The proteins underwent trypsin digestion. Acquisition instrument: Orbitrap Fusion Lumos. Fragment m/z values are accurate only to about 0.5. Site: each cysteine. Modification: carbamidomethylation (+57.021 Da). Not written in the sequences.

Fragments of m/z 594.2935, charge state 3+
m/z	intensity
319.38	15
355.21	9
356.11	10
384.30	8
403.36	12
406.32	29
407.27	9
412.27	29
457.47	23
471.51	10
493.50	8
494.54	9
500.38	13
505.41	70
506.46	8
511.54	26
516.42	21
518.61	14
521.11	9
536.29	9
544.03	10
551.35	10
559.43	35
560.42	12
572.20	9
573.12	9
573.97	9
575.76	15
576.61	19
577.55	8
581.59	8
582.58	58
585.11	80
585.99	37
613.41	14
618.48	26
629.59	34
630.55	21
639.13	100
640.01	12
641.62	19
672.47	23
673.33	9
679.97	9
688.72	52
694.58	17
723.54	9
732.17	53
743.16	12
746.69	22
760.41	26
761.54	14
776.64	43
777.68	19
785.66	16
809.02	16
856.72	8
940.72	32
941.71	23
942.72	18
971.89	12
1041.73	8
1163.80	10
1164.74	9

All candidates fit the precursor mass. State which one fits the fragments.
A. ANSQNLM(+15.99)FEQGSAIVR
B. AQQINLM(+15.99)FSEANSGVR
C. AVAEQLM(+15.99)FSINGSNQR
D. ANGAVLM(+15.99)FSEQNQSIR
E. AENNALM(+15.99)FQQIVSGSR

AENNALM(+15.99)FQQIVSGSR (E). Ion types: b and y; matched: 1 for A, 2 for B, 3 for C, 2 for D and 12 for E.

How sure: 99%
Ion assignments:
y3+ 319.38
y4+ 406.32
y4+ isotope 407.27
b4-NH3+ 412.27
b5+ 500.38
y5+ 505.41
y5+ isotope 506.46
y9++ 511.54
b9++ 518.61
b10++ 582.58
y10++ 585.11
b6+ 613.41
y6+ 618.48
b11++ 639.13
y11++ 641.62
b12++ 688.72
b13++ 732.17
b7+ 760.41
b7+ isotope 761.54